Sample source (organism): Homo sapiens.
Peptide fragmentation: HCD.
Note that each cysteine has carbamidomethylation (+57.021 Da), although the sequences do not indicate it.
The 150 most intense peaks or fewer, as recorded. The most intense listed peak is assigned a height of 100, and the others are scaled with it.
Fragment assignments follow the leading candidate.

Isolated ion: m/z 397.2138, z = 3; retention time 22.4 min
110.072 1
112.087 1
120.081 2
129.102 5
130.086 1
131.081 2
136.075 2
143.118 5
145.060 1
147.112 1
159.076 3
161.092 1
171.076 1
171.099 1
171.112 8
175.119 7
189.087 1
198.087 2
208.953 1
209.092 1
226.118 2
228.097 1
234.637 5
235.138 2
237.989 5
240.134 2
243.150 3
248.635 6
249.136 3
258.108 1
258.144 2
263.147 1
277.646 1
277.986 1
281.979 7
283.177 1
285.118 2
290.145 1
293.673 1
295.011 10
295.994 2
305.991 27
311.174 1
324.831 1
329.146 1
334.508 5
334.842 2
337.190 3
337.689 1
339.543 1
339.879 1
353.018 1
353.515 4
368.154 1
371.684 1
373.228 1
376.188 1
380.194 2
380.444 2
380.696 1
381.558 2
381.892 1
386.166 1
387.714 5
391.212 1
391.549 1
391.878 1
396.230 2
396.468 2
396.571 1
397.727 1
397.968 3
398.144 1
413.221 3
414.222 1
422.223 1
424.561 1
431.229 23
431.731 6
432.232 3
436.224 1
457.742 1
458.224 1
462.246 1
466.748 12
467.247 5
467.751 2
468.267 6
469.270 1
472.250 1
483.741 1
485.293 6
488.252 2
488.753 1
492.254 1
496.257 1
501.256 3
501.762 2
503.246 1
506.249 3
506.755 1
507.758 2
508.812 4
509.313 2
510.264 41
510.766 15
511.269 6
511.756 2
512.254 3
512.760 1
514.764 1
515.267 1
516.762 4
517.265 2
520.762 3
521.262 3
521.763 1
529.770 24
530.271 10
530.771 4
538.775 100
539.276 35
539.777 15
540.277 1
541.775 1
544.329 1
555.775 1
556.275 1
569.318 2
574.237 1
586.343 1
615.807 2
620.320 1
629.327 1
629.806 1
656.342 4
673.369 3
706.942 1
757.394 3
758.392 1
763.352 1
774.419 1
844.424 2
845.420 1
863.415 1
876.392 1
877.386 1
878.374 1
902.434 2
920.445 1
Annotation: y1 (175.119), y4 (485.293), y4(2+) (243.150), y5 (586.343), y5(2+) (293.673), y6 (673.369), y6(2+) (337.190), y7 (774.419), y7(2+) (387.714), y8(2+) (431.229), y9(2+) (466.748), y10(2+) (510.264), y11(2+) (538.775), b2 (171.112), b3 (258.144), y4-NH3 (468.267), y4-NH3(2+) (234.637), y5-NH3 (569.318), y6-NH3 (656.342), y7-NH3 (757.394), y8-NH3 (844.424), y8-H2O(2+) (422.223), y9-H2O(2+) (457.742), y10-H2O(2+) (501.256), y11-H2O(2+) (529.770), b3-H2O (240.134), b4-H2O (311.174), a2 (143.118), parent-H2O(3+) (391.212), int SA-CO (131.081), int GS (145.060), int SA (159.076), int ST-CO (161.092), int ST-H2O (171.076), int ST (189.087), immonium R-NH3 (112.087), y4-NH3(2+) 13C (235.138), y6(2+) 13C (337.689), parent-H2O(3+) 13C (391.549), y8(2+) 13C (431.731), y8(2+) 13C2 (432.232), y9(2+) 13C (467.247), y9(2+) 13C2 (467.751), y4-NH3 13C (469.270), y10-H2O(2+) 13C (501.762), y10(2+) 13C (510.766), y10(2+) 13C2 (511.269), y11-H2O(2+) 13C (530.271), y11-H2O(2+) 13C2 (530.771), y11(2+) 13C (539.276), y11(2+) 13C2 (539.777), y11(2+) 13C3 (540.277), y7-NH3 13C (758.392), y8-NH3 13C (845.420)
Hits:
#1 LGSASTSTPGRR: 99%
Theoretical neutral mass: 1188.6211 Da; Intensity explained: 69%; Backbone bonds with an ion: 9 of 11; Taxon: Homo sapiens